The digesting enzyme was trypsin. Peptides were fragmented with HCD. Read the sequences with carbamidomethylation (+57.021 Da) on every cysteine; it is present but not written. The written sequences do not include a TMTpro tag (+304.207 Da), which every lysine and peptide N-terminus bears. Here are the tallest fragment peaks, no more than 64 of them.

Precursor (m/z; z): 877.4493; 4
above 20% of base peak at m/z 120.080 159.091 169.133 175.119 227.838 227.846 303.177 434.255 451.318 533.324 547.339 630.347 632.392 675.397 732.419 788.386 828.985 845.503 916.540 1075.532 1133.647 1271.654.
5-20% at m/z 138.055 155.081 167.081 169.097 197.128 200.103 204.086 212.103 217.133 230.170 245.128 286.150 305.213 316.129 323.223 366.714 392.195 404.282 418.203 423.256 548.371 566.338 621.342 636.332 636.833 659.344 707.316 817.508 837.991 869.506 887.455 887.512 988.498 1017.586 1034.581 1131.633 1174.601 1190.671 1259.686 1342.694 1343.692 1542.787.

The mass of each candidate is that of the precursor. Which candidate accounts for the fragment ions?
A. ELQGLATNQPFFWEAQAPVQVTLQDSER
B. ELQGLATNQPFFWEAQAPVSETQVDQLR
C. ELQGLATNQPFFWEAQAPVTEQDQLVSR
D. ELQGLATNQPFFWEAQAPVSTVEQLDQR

Result: D, ELQGLATNQPFFWEAQAPVSTVEQLDQR. For the b and y ions, the match counts are 15 for A, 17 for B, 15 for C and 21 for D.

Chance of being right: 99%
Annotation: immonium F (120.080), immonium W (159.091), int AP (169.097), int PV-CO (169.133), y1 (175.119), int PV (197.128), int AQ (200.103), int PF-CO (217.133), int PF (245.128), y2-NH3 (286.150), y2 (303.177), cleaved tag (305.213), int WE (316.129), int PFF (392.195), y3 (418.203), b1 (434.255), b2 (547.339), y11++ (636.332), y11++ M+1 (636.833), y5 (659.344), b3 (675.397), int PFFWE (707.316), b4 (732.419), y6 (788.386), a5 (817.508), b5 (845.503), y7 (887.455), b6 (916.540), y8 (988.498), b7 (1017.586), y9 (1075.532), b8 (1131.633), y10 (1174.601), b9 (1259.686), y11 (1271.654), y12 (1342.694), y12 M+1 (1343.692)